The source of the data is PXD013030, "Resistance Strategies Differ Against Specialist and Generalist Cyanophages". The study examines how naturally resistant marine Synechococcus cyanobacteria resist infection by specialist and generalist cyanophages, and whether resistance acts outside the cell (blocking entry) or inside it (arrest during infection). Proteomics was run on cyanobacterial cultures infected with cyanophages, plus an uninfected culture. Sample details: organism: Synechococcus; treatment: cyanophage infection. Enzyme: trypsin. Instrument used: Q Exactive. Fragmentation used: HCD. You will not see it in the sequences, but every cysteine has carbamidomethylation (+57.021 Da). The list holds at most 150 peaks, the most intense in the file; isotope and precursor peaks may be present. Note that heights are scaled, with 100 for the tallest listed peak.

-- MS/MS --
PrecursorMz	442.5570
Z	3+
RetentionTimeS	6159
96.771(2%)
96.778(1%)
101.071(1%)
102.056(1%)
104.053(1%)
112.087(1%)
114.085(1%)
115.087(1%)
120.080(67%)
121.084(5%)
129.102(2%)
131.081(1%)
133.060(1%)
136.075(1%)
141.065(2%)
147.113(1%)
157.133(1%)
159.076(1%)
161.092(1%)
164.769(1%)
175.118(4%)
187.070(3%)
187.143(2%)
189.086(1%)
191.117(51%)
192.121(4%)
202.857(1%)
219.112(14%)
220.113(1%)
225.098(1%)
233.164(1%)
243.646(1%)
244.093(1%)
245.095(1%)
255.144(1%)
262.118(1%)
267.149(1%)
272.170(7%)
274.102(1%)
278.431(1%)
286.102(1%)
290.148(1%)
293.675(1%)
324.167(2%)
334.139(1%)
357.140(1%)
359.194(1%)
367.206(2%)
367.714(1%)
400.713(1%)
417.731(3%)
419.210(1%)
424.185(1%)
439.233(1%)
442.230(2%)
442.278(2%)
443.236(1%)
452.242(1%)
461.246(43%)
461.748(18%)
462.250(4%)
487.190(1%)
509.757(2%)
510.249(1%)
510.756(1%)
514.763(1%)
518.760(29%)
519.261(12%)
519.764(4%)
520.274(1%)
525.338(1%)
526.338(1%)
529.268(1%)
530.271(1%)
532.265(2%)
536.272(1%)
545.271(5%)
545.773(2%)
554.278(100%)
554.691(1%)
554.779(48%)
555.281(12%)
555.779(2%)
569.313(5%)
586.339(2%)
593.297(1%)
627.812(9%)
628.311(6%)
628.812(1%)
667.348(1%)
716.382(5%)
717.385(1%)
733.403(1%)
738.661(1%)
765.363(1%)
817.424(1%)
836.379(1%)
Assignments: 112.087 = immonium R-NH3, 120.080 = immonium F, 121.084 = immonium F iso1, 131.081 = internal-GT-CO, 141.065 = internal-GT-H2O, 159.076 = internal-GT, 161.092 = internal-ST-CO, 175.118 = y1, 187.070 = internal-AD, 189.086 = internal-ST, 191.117 = a2, 192.121 = a2 iso1, 219.112 = b2, 220.113 = b2 iso1, 255.144 = y2-NH3, 272.170 = y2, 274.102 = internal-ADS, 290.148 = b3, 293.675 = y5^2, 334.139 = internal-FAD, 367.206 = y6^2, 417.731 = y7^2, 452.242 = y8-H2O^2, 461.246 = y8^2, 461.748 = y8^2 iso1, 462.250 = y8^2 iso2, 509.757 = y9-H2O^2, 510.249 = y9-NH3^2, 510.756 = y9-NH3^2 iso1, 518.760 = y9^2, 519.261 = y9^2 iso1, 519.764 = y9^2 iso2, 545.271 = y10-H2O^2, 545.773 = y10-H2O^2 iso1, 554.278 = y10^2, 554.779 = y10^2 iso1, 555.281 = y10^2 iso2, 555.779 = y10^2 iso3, 569.313 = y5-NH3, 586.339 = y5, 627.812 = y11^2, 628.311 = y11^2 iso1, 628.812 = y11^2 iso2, 716.382 = y6-NH3, 717.385 = y6-NH3 iso1, 733.403 = y6, 817.424 = y7-NH3
Possible peptides: {"AFADSTFGTRPR": "confident"}
Theoretical neutral mass: 1324.6524 Da | Backbone bonds with an ion: 9 of 11 | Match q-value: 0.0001 | Measured neutral mass: 1324.649 Da